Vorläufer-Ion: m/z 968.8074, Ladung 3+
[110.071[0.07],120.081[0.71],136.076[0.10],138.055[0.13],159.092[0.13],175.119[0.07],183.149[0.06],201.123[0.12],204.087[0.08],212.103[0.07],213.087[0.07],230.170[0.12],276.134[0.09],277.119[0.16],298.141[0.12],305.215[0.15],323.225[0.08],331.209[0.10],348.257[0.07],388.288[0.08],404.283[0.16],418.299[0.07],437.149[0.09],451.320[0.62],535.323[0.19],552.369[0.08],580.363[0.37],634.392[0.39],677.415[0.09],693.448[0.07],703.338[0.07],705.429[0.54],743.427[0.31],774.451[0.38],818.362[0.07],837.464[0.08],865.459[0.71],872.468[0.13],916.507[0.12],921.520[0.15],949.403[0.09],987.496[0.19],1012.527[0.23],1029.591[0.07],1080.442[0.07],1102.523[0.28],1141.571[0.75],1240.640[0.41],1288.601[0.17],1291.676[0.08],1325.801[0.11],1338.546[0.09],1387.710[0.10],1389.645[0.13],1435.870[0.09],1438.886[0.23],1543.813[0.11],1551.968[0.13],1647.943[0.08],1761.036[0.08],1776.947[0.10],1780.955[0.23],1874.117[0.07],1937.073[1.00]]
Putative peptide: (+304.21)-VMVAC(+57.02)FEVFQTWDDEYEK(+304.21), 99%
Chemical formula: C120[13C]14H196N24[15N]4O39S2
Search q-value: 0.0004
Order taken from the database: none
Matched peaks:
m/z 120.08: Imm-F
m/z 136.08: Imm-Y
m/z 159.09: Imm-W
m/z 276.13: internal FQ
m/z 277.12: internal FE
m/z 305.22: intact tag
m/z 404.28: b1
m/z 437.15: internal C(+57.02)FE
m/z 451.32: y1
m/z 535.32: b2
m/z 580.36: y2
m/z 634.39: b3
m/z 705.43: b4
m/z 743.43: y3
m/z 837.46: a5
m/z 865.46: b5
m/z 872.47: y4
m/z 987.50: y5
m/z 1012.53: b6
m/z 1102.52: y6
m/z 1141.57: b7
m/z 1240.64: b8
m/z 1288.60: y7
m/z 1387.71: b9
m/z 1389.65: y8

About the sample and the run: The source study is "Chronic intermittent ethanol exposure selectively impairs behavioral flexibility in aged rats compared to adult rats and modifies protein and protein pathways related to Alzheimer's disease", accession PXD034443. The analysed material came from Rattus norvegicus. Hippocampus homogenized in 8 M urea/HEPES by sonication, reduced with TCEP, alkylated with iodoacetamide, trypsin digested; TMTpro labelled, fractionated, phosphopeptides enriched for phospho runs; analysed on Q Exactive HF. Conditions of this sample: material: hippocampus; time: young adult (8 weeks old at start); tmt mix: ethanol gavage and water gavage rats; fraction: 4. enzyme=trypsin. MS/MS acquired on Q Exactive HF.